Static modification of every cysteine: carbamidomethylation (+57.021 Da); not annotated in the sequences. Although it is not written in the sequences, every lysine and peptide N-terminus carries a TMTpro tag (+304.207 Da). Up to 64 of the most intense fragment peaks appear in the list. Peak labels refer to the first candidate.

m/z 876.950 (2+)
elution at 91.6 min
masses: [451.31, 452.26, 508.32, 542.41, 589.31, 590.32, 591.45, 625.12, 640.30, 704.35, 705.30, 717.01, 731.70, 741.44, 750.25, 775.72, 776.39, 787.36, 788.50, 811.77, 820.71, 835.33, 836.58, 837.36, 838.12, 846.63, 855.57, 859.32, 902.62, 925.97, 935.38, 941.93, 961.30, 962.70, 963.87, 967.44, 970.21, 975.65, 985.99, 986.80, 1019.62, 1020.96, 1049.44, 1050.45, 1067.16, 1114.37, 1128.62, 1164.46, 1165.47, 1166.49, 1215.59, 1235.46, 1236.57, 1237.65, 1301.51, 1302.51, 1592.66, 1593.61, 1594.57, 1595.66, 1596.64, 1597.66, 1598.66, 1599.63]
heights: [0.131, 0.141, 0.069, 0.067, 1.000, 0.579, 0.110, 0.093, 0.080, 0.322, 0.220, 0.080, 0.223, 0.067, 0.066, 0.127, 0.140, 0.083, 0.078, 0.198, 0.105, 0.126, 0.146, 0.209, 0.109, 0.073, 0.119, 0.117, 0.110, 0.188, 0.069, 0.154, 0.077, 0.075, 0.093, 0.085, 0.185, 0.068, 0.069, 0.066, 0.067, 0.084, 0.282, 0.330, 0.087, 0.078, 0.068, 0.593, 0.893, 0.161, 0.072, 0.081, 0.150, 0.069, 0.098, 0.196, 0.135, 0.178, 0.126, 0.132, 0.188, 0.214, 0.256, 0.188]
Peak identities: 452.26 = b1, 589.31 = y5, 640.30 = b3, 704.35 = y6, 787.36 = b4, 1049.44 = b6, 1164.46 = b7, 1235.46 = b8, 1301.51 = y11
Peptide candidates: {"FSTFFDDAPVFR": "very high, 98%"}
Share of listed intensity explained: 25%
Bonds covered: 6 of 11
Observed mass: 1751.885 Da

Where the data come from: The sample under study is from Homo sapiens. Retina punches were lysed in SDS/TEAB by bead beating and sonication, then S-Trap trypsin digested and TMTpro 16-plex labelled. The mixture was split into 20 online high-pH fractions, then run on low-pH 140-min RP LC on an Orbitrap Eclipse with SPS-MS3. Digested with trypsin. Spectra were acquired by CID fragmentation; the instrument was Orbitrap Eclipse. Fragment masses are of low resolution, good to about 0.5 m/z.